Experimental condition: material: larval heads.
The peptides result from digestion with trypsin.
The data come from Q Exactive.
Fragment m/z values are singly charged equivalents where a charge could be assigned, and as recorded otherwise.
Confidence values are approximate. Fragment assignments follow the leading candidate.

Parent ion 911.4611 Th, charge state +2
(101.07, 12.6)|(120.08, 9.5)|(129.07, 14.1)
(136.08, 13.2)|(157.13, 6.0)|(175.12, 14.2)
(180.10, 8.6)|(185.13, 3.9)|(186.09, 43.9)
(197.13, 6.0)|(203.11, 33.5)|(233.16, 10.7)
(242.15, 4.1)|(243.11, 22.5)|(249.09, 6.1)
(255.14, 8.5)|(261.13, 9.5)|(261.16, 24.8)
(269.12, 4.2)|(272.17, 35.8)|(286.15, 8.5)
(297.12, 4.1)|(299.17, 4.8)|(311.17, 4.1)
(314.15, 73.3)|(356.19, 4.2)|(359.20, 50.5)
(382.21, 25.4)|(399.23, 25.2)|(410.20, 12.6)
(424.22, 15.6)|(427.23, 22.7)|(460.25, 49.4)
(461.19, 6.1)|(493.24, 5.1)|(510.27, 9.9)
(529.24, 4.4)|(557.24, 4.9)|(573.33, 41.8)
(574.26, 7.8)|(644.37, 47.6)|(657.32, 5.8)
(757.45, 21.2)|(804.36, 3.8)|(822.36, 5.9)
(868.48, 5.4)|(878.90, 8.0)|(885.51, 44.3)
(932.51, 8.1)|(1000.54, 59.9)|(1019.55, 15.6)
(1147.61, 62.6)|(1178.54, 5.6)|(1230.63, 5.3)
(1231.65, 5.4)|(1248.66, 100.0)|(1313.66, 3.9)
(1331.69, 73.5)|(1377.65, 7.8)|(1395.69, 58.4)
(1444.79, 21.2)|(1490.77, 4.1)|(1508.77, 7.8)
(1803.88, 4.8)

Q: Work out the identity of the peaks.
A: 175.12: y1 +R, 272.17: y2 +P, 359.20: y3 +S, 460.25: y4 +T, 573.33: y5 +L, 644.37: y6 +A, 757.45: y7 +L, 885.51: y8 +Q, 1000.54: y9 +D, 1147.61: y10 +F, 1248.66: y11 +T, 1395.69: y12 +M(+15.99), 1508.77: y13 +I, 129.07: b2 +AG, 186.09: b3 +G, 314.15: b4 +Q, 427.23: b5 +I, 574.26: b6 +M(+15.99), 1178.54: b11, 255.14: y2-NH3, 868.48: y8-NH3, 1331.69: y12-CH4SO, 1444.79: y13-CH4SO, 1490.77: y13-H2O, 297.12: b4-NH3, 410.20: b5-NH3, 510.27: b6-CH4SO, 557.24: b6-NH3, 804.36: b8-H2O, 101.07: a2, 286.15: a4, 399.23: a5, 157.13: int LA-CO, 185.13: int LA, 242.15: int QI, 243.11: int GGQ, 249.09: int M(+15.99)T, 261.13: int IM(+15.99), 299.17: int GQI, 356.19: int GGQI, 120.08: F immonium

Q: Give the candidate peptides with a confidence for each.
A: AGGQIM(+15.99)TFDQLALTSPR
Match probability: 99%

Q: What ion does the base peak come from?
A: At m/z 1248.66 the ion is y11, which denotes the last 11 residues (TFDQLALTSPR), charge 1+.

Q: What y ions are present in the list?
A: y1, y2, y3, y4, y5, y6, y7, y8, y9, y10, y11, y12 and y13.

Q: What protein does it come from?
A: Ribosomal protein L18 (rpl18, Q6DGL0), residues 116 to 132.